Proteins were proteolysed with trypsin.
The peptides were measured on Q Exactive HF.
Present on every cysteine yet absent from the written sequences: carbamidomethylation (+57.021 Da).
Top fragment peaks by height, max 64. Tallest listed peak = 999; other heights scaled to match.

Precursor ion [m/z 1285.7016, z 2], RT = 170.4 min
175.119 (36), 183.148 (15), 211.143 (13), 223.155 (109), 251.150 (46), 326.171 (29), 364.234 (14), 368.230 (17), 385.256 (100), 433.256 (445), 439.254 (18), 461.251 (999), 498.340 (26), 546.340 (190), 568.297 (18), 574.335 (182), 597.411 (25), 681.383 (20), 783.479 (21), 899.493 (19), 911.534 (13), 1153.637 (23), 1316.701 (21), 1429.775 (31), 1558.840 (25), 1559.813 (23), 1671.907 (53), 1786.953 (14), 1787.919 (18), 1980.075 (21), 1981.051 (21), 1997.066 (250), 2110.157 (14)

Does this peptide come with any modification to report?
Affirmative: cyclisation to pyroglutamate on the N-terminus.

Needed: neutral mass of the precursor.
2569.389 Da, calculated as (m/z − 1.00728) × 2.

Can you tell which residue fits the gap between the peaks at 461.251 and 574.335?
gap=113.084; residue=leucine or isoleucine (L/I); residue mass=113.084

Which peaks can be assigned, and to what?
b4 461.251
a4 433.256
y17 1997.066
a5 546.340
b5 574.335
int. LH-CO 223.155
y3 385.256
y14 1671.907
int. LH 251.150
y1 175.119
y12 1429.775
int. PLD 326.171
y4 498.340
y5 597.411
y13 1558.840
y10 1153.637
y17-NH3 1980.075
y7 783.479
y11 1316.701
int. PLDIEL 681.383
b8 899.493
b15 1787.919
int. IPLD 439.254
int. PLDIE 568.297
y3-NH3 368.230
int. IP-CO 183.148
int. LHI 364.234
y15 1786.953
y18 2110.157
y8 911.534
int. IP 211.143

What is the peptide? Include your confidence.
[Gln->pyro-Glu]-QVLHIPLDIELYNQQGEVIPLR 99%

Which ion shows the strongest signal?
The signal at m/z 461.251 corresponds to b4, namely the first 4 residues (QVLH), charge 1+.

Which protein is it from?
Aminopeptidase N (pepN, B4EVC1, Proteus mirabilis), residues 479 to 500.

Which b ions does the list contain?
b4, b5, b8 and b15.